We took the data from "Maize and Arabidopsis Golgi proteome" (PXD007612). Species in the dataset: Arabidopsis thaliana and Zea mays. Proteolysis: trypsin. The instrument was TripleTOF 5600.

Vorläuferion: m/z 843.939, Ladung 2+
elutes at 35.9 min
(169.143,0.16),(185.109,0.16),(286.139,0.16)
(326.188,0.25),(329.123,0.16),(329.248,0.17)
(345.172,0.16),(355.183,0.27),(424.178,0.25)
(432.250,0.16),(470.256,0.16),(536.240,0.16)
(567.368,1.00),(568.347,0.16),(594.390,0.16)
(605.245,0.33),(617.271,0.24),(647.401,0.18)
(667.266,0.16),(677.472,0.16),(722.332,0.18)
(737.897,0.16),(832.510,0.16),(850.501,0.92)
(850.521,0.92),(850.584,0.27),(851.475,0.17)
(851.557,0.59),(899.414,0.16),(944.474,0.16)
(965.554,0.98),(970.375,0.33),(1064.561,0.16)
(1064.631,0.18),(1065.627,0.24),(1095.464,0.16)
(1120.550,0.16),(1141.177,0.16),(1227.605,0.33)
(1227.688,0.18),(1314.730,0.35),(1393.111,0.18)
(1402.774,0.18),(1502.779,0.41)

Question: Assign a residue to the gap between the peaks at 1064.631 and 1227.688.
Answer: It works out to 163.057, which fits tyrosine (Y) (residue mass 163.063).

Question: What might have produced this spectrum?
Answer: SPTSSYVDPSVPVPVR, probability 0.99

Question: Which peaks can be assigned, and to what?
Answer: 286.139 -> b3, 536.240 -> internal PTSSY, 567.368 -> y5, 605.245 -> b6-H2O, 722.332 -> b7, 832.510 -> y8-H2O, 850.521 -> y8, 965.554 -> y9, 1064.631 -> y10, 1065.627 -> y10 13C, 1120.550 -> b11, 1227.688 -> y11, 1314.730 -> y12, 1502.779 -> y14

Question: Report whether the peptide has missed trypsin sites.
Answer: No missed cleavages.

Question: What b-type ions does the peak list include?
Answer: b3, b7 and b11.